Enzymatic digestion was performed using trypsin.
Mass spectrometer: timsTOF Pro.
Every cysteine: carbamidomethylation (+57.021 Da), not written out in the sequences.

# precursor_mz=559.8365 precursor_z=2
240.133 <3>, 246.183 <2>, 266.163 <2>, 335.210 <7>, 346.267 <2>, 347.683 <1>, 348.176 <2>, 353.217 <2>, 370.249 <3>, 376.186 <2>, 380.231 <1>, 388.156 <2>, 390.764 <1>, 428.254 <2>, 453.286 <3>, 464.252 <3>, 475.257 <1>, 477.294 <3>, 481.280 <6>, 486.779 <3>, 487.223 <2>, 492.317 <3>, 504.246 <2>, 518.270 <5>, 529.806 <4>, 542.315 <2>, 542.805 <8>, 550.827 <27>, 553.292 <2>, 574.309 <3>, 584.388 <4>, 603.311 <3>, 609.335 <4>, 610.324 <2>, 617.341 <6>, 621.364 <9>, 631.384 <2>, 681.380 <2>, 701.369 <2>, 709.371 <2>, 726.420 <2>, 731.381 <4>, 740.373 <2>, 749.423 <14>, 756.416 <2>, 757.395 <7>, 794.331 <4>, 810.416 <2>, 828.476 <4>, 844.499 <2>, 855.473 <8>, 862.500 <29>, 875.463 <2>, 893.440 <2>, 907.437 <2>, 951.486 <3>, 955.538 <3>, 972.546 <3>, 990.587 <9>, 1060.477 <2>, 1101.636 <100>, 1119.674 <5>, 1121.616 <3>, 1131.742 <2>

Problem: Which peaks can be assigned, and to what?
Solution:
| m/z | ion |
|---|---|
| 246.183 | y2 +VK |
| 492.317 | y4 +FV |
| 621.364 | y5 +E |
| 749.423 | y6 +Q |
| 862.500 | y7 +L |
| 990.587 | y8 +K |
| 370.249 | b3 +QKL |
| 972.546 | b8 |
| 486.779 | b8++ |
| 844.499 | y7-H2O |
| 240.133 | b2-NH3 |
| 353.217 | b3-NH3 |
| 481.280 | b4-NH3 |
| 609.335 | b5-H2O |
| 610.324 | b5-NH3 |
| 756.416 | b6-H2O |
| 757.395 | b6-NH3 |
| 855.473 | b7-H2O |
| 955.538 | b8-NH3 |
| 550.827 | p-H2O++ |
| 376.186 | internal-EFV |
| 475.257 | internal-EFVV |
| 504.246 | internal-QEFV |

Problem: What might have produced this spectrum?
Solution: QKLQEFVVK - 99%

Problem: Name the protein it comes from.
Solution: Lipoprotein (SAMN05444388_105153, A0A1M5NWZ3), residues 26 to 34; the same sequence is also encoded elsewhere (other genes: 1).